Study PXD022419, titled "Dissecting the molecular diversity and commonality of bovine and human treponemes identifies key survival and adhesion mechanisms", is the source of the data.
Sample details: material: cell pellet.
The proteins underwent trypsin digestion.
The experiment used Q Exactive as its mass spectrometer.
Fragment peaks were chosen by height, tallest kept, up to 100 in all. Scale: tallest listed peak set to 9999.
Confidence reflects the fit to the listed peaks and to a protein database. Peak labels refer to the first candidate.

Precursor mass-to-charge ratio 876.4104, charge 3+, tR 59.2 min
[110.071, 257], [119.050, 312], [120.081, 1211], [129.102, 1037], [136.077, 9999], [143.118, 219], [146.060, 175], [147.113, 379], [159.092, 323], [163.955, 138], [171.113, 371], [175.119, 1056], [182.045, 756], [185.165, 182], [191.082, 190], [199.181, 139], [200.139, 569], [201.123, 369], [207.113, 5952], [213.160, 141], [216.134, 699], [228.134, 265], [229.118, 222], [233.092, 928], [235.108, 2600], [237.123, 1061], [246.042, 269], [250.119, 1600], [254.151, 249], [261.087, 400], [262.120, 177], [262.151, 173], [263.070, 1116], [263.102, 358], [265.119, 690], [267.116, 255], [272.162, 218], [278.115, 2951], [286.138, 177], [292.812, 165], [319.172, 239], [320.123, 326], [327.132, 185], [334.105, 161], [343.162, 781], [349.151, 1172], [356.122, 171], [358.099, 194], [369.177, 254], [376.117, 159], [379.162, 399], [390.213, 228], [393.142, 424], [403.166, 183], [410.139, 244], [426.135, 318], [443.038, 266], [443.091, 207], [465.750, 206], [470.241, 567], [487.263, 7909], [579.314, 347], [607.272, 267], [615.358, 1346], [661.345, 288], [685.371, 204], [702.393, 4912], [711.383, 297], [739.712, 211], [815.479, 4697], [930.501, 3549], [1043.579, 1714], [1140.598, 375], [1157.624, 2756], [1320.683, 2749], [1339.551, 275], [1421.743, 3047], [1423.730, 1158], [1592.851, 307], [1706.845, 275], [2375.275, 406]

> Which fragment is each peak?
y1 (175.119), y2 (262.151), y3 (319.172), y4 (390.213), y5 (487.263), y6 (615.358), y7 (702.393), y8 (815.479), y9 (930.501), y9^2+ (465.750), y10 (1043.579), y11 (1157.624), y11^2+ (579.314), y12 (1320.683), y13 (1421.743), y13^2+ (711.383), y16 (1706.845), b2 (235.108), b3 (349.151), y5-NH3 (470.241), y7-NH3 (685.371), y11-NH3 (1140.598), a2 (207.113), internal GI-CO (143.118), internal GI (171.113), internal NI-CO (200.139), internal IS (201.123), internal SK (216.134), internal NI (228.134), internal ID (229.118), internal TY-CO (237.123), internal YN-CO (250.119), internal GIT-H2O (254.151), internal DM(+15.99) (263.070), internal FD (263.102), internal TY (265.119), internal GIT (272.162), internal YN (278.115), internal DGI (286.138), internal FDG (320.123), internal NID (343.162), internal TYN (379.162), internal NYD (393.142), internal DM(+15.99)F (410.139), internal YDM(+15.99) (426.135), immonium F (120.081), immonium Y (136.077)

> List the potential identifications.
AYNYDM(+15.99)FDGITYNIDISKPAGSR (near certain, 99%)